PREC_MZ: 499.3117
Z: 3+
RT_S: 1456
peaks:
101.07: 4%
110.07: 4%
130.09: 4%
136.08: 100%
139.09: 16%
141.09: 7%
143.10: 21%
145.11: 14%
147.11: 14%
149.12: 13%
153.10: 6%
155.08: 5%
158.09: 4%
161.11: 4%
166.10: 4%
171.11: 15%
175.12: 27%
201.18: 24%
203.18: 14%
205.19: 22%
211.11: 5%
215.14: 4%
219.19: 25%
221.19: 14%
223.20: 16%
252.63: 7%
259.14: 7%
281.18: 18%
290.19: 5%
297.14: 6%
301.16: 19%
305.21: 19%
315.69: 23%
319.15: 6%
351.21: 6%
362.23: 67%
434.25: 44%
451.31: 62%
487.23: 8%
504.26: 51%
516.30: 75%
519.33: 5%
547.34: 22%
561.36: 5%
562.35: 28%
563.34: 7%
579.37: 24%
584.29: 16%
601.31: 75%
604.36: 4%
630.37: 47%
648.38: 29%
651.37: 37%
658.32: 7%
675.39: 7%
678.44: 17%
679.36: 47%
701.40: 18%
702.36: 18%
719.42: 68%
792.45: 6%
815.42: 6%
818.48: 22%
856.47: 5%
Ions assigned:
451.31,y1
579.37,y2
290.19,y2++
678.44,y3
434.25,b1
547.34,b2
648.38,b3
719.42,b4
818.48,b5
561.36,y2-H2O
562.35,y2-NH3
630.37,b3-H2O
701.40,b4-H2O
101.07,imm. Q
305.21,intact tag
Best match: [+304.2054]-ELTAVVQK[+304.2054]
Estimated probability: 99%
Other candidates: none found
Elemental formula: C53[13C]14H118N16[15N]2O19 | Calculated monoisotopic mass: 1494.9231 Da | Mass error: -6.6 ppm | Explained intensity: 31% | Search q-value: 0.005 | Residues the ladder does not order: none

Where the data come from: Proteolysis was carried out with trypsin. What were the spectra measured on? Q Exactive.